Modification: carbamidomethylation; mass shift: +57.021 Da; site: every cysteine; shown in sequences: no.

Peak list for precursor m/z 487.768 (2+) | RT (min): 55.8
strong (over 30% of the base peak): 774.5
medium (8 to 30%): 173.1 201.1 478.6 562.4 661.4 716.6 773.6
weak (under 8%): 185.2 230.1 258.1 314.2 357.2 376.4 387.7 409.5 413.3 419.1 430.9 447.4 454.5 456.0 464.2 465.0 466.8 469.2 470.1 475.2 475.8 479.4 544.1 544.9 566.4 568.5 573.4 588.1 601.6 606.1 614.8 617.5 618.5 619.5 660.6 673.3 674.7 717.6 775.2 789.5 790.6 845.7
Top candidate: TVLVDYEK(+8.01) (high, 98%)
Theoretical neutral mass: 973.5212 Da; Cleavages seen: 3 of 7; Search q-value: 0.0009; Source protein: Clumping factor A (clfA, Q53653); Species: Staphylococcus aureus; Precursor neutral mass: 973.521 Da; Residues the ladder does not order: T1-V2, D5-K8
Matched peaks: 173.1 -> a2 | 201.1 -> b2 | 314.2 -> b3 | 413.3 -> b4 | 478.6 -> p-H2O²⁺ | 562.4 -> y4 | 661.4 -> y5 | 774.5 -> y6

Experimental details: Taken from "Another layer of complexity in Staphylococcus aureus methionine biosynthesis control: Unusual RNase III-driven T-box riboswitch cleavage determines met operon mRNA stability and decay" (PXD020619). The sample was prepared from Staphylococcus aureus subsp. aureus str. Newman. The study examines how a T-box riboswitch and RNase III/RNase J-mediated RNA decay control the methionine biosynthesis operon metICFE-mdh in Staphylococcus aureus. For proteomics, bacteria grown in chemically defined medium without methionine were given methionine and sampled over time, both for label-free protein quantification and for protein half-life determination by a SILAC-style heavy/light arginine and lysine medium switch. enzyme=trypsin. Fragmented by CID. The fragment scans are low resolution (about ±0.5 m/z).